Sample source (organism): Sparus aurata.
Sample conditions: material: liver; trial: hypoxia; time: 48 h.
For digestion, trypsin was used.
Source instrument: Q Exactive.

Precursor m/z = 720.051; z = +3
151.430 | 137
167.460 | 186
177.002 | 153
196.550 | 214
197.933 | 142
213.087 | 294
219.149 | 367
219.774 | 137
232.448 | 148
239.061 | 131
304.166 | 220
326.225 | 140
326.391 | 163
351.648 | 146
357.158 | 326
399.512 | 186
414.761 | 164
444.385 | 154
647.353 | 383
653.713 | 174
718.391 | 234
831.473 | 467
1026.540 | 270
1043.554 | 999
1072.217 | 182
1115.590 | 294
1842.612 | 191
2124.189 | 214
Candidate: FVGLGTLPMQAPDLAVLEMR
Estimated probability: 90%
Other candidates: none found
Molecular formula: C97H160N24O27S2
Calculated monoisotopic mass: 2157.1326 Da
Share of listed intensity explained: 57%
Protein's organism: Sparus aurata
Peak assignments:
internal PD 213.087
a2 219.149
b3 304.166
internal PMQ 357.158
y5 647.353
y6 718.391
y7 831.473
b10-H2O 1026.540
y9 1043.554
b11 1115.590